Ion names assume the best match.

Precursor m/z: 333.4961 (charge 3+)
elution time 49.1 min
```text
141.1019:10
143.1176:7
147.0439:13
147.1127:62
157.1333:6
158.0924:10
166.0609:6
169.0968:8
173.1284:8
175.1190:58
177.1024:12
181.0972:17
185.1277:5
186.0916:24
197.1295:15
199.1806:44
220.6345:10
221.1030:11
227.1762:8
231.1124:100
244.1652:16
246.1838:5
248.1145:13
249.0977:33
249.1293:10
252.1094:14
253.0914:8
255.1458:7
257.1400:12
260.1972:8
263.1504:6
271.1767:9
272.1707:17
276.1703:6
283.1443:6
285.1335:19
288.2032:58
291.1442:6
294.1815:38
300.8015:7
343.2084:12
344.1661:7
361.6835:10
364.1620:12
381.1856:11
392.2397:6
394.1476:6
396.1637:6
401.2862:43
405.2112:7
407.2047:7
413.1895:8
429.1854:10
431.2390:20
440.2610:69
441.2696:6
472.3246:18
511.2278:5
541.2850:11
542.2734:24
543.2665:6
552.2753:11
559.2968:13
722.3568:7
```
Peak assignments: 147.1127 y1; 294.1815 y2; 542.2734 y4-NH3; 431.2390 y3; 559.2968 y4; 541.2850 y4-H2O; 361.6835 y5 2+; 722.3568 y5; 276.1703 y2-H2O
ID: EFYQHFK 99%
Modified residues: none
Elemental formula: C49H63N11O12
Calculated monoisotopic mass: 997.4658 Da
Precursor error: +0.7 ppm
Protein: 24-hydroxycholesterol 7-alpha-hydroxylase (Cyp39a1, A6JJ27)
Location: 192-198
Organism: Rattus norvegicus

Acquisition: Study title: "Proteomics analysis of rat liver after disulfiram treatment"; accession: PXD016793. The sample was sourced from Rattus norvegicus. Sample details: strain: Sprague-Dawley; material: liver; treatment: none (standard diet alone); dose: 0 mg/kg body weight; medium: standard diet; time: 12 weeks. Protein digestion was performed with trypsin. The peptide ions were fragmented by HCD; the mass spectrometer was Q Exactive.